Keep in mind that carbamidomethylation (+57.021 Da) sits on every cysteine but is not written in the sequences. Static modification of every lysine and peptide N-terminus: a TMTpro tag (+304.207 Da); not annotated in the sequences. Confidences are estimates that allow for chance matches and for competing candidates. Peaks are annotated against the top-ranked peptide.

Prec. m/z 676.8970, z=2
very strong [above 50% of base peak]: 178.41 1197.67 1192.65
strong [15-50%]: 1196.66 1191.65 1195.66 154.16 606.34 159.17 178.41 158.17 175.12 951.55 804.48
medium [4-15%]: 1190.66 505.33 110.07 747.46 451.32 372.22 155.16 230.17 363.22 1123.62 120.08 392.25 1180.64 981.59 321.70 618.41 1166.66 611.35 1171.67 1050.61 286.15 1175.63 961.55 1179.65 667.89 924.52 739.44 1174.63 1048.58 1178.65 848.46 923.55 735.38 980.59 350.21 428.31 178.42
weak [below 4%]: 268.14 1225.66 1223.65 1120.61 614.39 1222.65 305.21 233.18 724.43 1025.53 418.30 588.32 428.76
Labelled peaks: 175.12: y1 +R; 606.34: y5; 735.38: y6 +E; 848.46: y7 +L; 961.55: y8 +L; 392.25: b1 +S; 505.33: b2 +L; 618.41: b3 +L; 747.46: b4 +E; 804.48: b5 +G; 951.55: b6 +F; 1050.61: b7 +V; 286.15: y2-NH3; 923.55: a6; 667.89: precursor-H2O 2+; 120.08: imm. F; 305.21: intact tag
Putative peptide: SLLEGFVQR (very strong)
Elemental formula: C55[13C]7H102N14[15N]2O17; Calculated mass: 1351.7784 Da; Precursor error: +0.7 ppm; Bonds covered: 8 of 8; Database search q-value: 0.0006; Protein match: Helicase ARIP4 (RAD54L2, Q9Y4B4); Position in protein: 553-561; Species: Homo sapiens

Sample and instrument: The origin of the sample is Homo sapiens. Experimental condition: strain: HCT116; material: cell lysate; extract: soluble fraction after 48-58 °C heat gradient; multiplexed treatments: water control, O-acetyl-ADP-ribose, ADP-ribose, nicotinamide, NAD, AMP (1 mM each). The proteins underwent trypsin digestion. These are HCD spectra acquired on Orbitrap Fusion Lumos.